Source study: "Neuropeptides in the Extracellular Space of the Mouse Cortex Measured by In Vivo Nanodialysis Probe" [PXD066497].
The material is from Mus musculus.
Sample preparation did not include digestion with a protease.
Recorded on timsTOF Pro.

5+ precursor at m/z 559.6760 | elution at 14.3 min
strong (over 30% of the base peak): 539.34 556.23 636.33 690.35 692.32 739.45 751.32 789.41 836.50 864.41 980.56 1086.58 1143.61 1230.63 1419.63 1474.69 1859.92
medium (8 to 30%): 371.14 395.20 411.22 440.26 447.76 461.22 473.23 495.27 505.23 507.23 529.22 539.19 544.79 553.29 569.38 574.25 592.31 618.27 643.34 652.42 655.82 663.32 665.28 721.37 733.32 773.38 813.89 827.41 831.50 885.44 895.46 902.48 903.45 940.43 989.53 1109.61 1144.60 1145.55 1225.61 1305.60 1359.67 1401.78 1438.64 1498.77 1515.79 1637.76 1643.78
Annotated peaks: y3 +HRK = 440.26 | y4 +V = 539.34 | y5 +I = 652.42 | y6 +S = 739.45 | y7 +P = 836.50 | y9 +SG = 980.56 | y10 +E = 1109.61 | y16 = 1859.92 | y19++ +MWI = 1145.55 | b4 = 505.23 | y14-H2O++ = 813.89 | b5-H2O = 618.27
Peptide call: TFQQMWISKQEYDESGPSIVHRK, probability 0.90
Modified residues: none | Molecular formula: C124H188N34O38S | Precursor mass error: -3.9 ppm | Bond coverage: 9 of 22 | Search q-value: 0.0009 | Measured neutral mass: 2793.344 Da | Residues the ladder does not order: T1-Q4, M5-I7, S8-D13, S15-G16, H21-K23